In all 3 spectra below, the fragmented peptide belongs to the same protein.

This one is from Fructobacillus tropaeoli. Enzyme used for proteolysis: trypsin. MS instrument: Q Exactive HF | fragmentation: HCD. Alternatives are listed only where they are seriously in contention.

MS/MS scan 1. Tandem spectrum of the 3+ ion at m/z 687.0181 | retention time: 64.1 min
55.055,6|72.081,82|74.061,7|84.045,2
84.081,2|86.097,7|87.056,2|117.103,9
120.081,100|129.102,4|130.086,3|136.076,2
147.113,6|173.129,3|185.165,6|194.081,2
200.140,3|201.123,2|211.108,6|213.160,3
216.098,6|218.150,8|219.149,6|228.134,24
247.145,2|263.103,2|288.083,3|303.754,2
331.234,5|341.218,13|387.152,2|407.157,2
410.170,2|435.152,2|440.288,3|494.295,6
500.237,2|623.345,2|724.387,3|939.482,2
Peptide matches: {"VQLVGDDFFVTNTEYLAK": "99%"}
Identified fragments: imm(V) 72.081; y1 2+ 74.061; imm(E-H2O) 84.045; imm(K-NH3) 84.081; imm(L/I) 86.097; imm(N) 87.056; imm(F) 120.081; y1-H2O 129.102; y1-NH3 130.086; imm(Y) 136.076; y1 147.113; int(LV-CO) 185.165; a2 200.140; y2-NH3 201.123; b2-NH3 211.108; int(LV) 213.160; int(TN) 216.098; y2 218.150; int(FV-CO) 219.149; b2 228.134; int(FV) 247.145; int(DF) 263.103; int(GDD) 288.083; y3 331.234; b3 341.218; int(VGDD) 387.152; int(DFF) 410.170; int(GDDF) 435.152; b4 440.288; y4 494.295; y5 623.345; y6 724.387; y8 939.482

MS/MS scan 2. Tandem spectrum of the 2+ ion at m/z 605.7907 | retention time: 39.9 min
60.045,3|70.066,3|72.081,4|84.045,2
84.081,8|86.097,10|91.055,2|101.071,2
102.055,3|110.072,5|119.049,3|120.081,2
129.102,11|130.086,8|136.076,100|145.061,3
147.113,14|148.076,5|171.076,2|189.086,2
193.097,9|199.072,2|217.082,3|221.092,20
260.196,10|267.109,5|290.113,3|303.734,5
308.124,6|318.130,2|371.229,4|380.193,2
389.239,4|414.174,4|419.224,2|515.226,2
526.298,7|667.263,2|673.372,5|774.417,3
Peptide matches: {"YGSETFHELK": "99%"}
Identified fragments: imm(S) 60.045; imm(E-H2O) 84.045; imm(K-NH3) 84.081; imm(L/I) 86.097; imm(E) 102.055; imm(H) 110.072; imm(F) 120.081; y1-H2O 129.102; y1-NH3 130.086; imm(Y) 136.076; int(GS) 145.061; y1 147.113; int(SE-CO) 189.086; a2 193.097; int(SE-H2O) 199.072; int(SE) 217.082; b2 221.092; y2 260.196; int(HE) 267.109; b3-H2O 290.113; b3 308.124; int(SET) 318.130; y3-H2O 371.229; int(HEL) 380.193; y3 389.239; int(FHE) 414.174; int(ETFH) 515.226; y4 526.298; y5 673.372; y6 774.417

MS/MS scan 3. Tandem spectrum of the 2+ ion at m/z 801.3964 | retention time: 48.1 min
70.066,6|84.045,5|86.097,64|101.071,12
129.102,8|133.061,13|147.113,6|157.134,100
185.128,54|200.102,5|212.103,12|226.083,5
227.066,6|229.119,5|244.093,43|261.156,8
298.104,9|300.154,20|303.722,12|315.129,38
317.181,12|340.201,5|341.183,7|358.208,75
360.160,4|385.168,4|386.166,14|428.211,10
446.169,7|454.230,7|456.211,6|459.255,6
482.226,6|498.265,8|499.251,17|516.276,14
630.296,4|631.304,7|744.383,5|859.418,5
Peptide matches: {"AIDQAMIDLDGTPNK": "99%"}
Identified fragments: imm(P) 70.066; imm(Q-NH3) 84.045; imm(L/I) 86.097; imm(Q) 101.071; y1-H2O 129.102; y1 147.113; a2 157.134; b2 185.128; int(QA) 200.102; int(PN) 212.103; int(ID) 229.119; int(DQ) 244.093; y2 261.156; b3 300.154; int(DQA) 315.129; y3-H2O 340.201; y3-NH3 341.183; y3 358.208; int(MID) 360.160; b4 428.211; int(DQAM) 446.169; y4 459.255; b5-NH3 482.226; y5-H2O 498.265; b5 499.251; y5 516.276; b6 630.296; y6 631.304; y7 744.383; y8 859.418

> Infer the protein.
Enolase (eno, A0A3F3HFR4).

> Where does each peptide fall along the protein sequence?
AIDQAMIDLDGTPNK (90-104), YGSETFHELK (182-191), VQLVGDDFFVTNTEYLAK (311-328).

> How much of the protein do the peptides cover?
Covered residues: 43/441 (10%).